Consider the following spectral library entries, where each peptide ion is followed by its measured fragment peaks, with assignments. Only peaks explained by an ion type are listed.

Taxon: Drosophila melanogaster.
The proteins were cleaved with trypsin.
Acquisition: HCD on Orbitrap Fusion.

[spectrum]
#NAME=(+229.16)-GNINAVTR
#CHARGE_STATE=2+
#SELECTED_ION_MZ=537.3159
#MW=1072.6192
m/z = 112.087 RelativeIntensity = 17 id = Imm-R-NH3,
m/z = 158.092 RelativeIntensity = 32 id = y1-NH3,
m/z = 175.119 RelativeIntensity = 97 id = y1,
m/z = 186.087 RelativeIntensity = 7 id = internal-NA,
m/z = 201.123 RelativeIntensity = 6 id = internal-VT,
m/z = 228.134 RelativeIntensity = 10 id = internal-NI,
m/z = 230.169 RelativeIntensity = 66 id = tag ion,
m/z = 259.140 RelativeIntensity = 30 id = y2-NH3,
m/z = 276.166 RelativeIntensity = 15 id = y2,
m/z = 285.155 RelativeIntensity = 6 id = internal-NAV,
m/z = 287.191 RelativeIntensity = 8 id = b1,
m/z = 299.171 RelativeIntensity = 5 id = internal-INA,
m/z = 358.209 RelativeIntensity = 8 id = y3-NH3,
m/z = 373.239 RelativeIntensity = 8 id = a2,
m/z = 375.235 RelativeIntensity = 7 id = y3,
m/z = 401.234 RelativeIntensity = 50 id = b2,
m/z = 446.272 RelativeIntensity = 8 id = y4,
m/z = 486.324 RelativeIntensity = 25 id = a3,
m/z = 514.318 RelativeIntensity = 41 id = b3,
m/z = 528.311 RelativeIntensity = 10 id = p-H2O 2+,
m/z = 528.804 RelativeIntensity = 6 id = p-NH3 2+,
m/z = 543.288 RelativeIntensity = 11 id = y5-NH3,
m/z = 560.314 RelativeIntensity = 14 id = y5,
m/z = 600.366 RelativeIntensity = 7 id = a4,
m/z = 628.361 RelativeIntensity = 98 id = b4,
m/z = 671.403 RelativeIntensity = 37 id = a5,
m/z = 673.398 RelativeIntensity = 12 id = y6,
m/z = 699.398 RelativeIntensity = 100 id = b5,
m/z = 770.471 RelativeIntensity = 13 id = a6,
m/z = 787.443 RelativeIntensity = 10 id = y7,
m/z = 798.467 RelativeIntensity = 26 id = b6
Probability: 99%

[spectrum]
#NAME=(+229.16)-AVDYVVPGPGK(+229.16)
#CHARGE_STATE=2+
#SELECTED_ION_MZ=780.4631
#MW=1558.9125
m/z = 136.075 RelativeIntensity = 2 id = Imm-Y,
m/z = 197.128 RelativeIntensity = 2 id = internal-VP,
m/z = 230.170 RelativeIntensity = 31 id = tag ion,
m/z = 251.102 RelativeIntensity = 1 id = internal-DY-CO,
m/z = 273.211 RelativeIntensity = 7 id = a1,
m/z = 279.096 RelativeIntensity = 2 id = internal-DY,
m/z = 301.207 RelativeIntensity = 17 id = b1,
m/z = 342.716 RelativeIntensity = 1 id = y5 2+,
m/z = 372.280 RelativeIntensity = 5 id = a2,
m/z = 376.275 RelativeIntensity = 7 id = y1,
m/z = 378.165 RelativeIntensity = 4 id = internal-VDY,
m/z = 400.275 RelativeIntensity = 10 id = b2,
m/z = 433.297 RelativeIntensity = 2 id = y2,
m/z = 515.302 RelativeIntensity = 52 id = b3,
m/z = 530.349 RelativeIntensity = 19 id = y3,
m/z = 587.371 RelativeIntensity = 15 id = y4,
m/z = 650.371 RelativeIntensity = 6 id = a4,
m/z = 678.366 RelativeIntensity = 42 id = b4,
m/z = 684.424 RelativeIntensity = 100 id = y5,
m/z = 749.439 RelativeIntensity = 12 id = a5,
m/z = 777.434 RelativeIntensity = 46 id = b5,
m/z = 783.493 RelativeIntensity = 13 id = y6,
m/z = 848.510 RelativeIntensity = 5 id = a6,
m/z = 876.503 RelativeIntensity = 23 id = b6,
m/z = 882.560 RelativeIntensity = 1 id = y7,
m/z = 1030.574 RelativeIntensity = 2 id = b8,
m/z = 1045.625 RelativeIntensity = 2 id = y8,
m/z = 1160.653 RelativeIntensity = 1 id = y9,
m/z = 1259.722 RelativeIntensity = 1 id = y10
Probability: 99%

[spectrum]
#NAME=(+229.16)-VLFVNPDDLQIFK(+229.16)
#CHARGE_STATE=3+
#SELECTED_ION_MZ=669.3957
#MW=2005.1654
m/z = 120.081 RelativeIntensity = 41 id = Imm-F,
m/z = 230.170 RelativeIntensity = 54 id = tag ion,
m/z = 328.114 RelativeIntensity = 83 id = internal-PDD,
m/z = 329.239 RelativeIntensity = 25 id = b1,
m/z = 376.275 RelativeIntensity = 68 id = y1,
m/z = 442.324 RelativeIntensity = 31 id = b2,
m/z = 523.344 RelativeIntensity = 93 id = y2,
m/z = 589.392 RelativeIntensity = 100 id = b3,
m/z = 636.428 RelativeIntensity = 71 id = y3,
m/z = 688.460 RelativeIntensity = 76 id = b4,
m/z = 802.504 RelativeIntensity = 86 id = b5
Probability: 99%